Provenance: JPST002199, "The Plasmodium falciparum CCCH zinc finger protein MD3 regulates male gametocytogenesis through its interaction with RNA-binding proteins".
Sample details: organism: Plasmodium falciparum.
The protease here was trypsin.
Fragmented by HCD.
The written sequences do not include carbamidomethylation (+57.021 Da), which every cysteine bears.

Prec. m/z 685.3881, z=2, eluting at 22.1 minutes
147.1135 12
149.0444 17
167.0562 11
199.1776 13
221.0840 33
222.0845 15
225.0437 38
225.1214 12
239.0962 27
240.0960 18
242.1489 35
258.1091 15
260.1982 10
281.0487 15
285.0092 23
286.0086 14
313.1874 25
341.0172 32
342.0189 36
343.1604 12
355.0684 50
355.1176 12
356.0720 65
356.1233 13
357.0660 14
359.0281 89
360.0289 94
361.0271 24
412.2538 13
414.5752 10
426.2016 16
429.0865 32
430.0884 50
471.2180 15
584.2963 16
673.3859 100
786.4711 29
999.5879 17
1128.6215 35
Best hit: IQENVIPSKVDK
P(correct): 0.90
Mods: none | Monoisotopic mass: 1368.7613 Da | Mass error: +0.3 ppm | Residues whose order the peaks leave open: I1-Q2, N4-V5, P7-D11
Peak identities:
y1 +K: 147.1135
y6: 673.3859
y7 +I: 786.4711
y9 +NV: 999.5879
y10 +E: 1128.6215
b2 +IQ: 242.1489
b5 +ENV: 584.2963
b2-NH3: 225.1214
internal-PSK: 313.1874
internal-ENV: 343.1604
internal-PSKV: 412.2538
internal-QENV: 471.2180